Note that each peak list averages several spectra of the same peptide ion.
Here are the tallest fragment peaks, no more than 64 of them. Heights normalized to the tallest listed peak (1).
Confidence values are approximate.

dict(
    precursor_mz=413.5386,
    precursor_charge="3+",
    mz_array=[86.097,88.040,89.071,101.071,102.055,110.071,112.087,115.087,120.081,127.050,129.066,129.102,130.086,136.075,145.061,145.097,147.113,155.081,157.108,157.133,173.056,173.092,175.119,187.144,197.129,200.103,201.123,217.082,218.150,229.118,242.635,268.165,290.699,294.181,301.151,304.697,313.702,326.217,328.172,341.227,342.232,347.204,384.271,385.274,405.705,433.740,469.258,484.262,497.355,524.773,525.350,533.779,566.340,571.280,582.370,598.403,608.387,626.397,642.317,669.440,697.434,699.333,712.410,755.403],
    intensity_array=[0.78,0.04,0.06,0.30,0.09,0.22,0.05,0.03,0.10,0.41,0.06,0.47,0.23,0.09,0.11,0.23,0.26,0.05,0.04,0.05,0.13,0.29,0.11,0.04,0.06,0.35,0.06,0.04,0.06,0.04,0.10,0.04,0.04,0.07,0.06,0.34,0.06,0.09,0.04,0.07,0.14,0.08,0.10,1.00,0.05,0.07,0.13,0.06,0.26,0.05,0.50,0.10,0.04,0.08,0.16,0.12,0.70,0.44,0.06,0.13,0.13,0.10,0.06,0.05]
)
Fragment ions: 147.113 is y1 +K; 218.150 is y2 +A; 433.740 is y7²⁺; 469.258 is y8²⁺ +A; 533.779 is y9²⁺ +E; 173.056 is b2 +GD; 642.317 is b6; 129.102 is y1-H2O; 130.086 is y1-NH3; 201.123 is y2-NH3; 524.773 is y9-H2O²⁺; 145.061 is a2; 341.227 is int(ALR); 86.097 is imm(L/I); 88.040 is imm(D); 102.055 is imm(E); 112.087 is imm(R-NH3); 136.075 is imm(Y)
ID: GDEALREYSAK
ID confidence: very strong
Formula: C52H83N15O20
Calculated monoisotopic mass: 1237.5939 Da
Matched intensity: 28%
Bonds covered: 6 of 10
Protein match: Histidinol dehydrogenase (hisD, P06988)
Position in protein: 47-57

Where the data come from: Sample from Escherichia coli. Frag. method: HCD.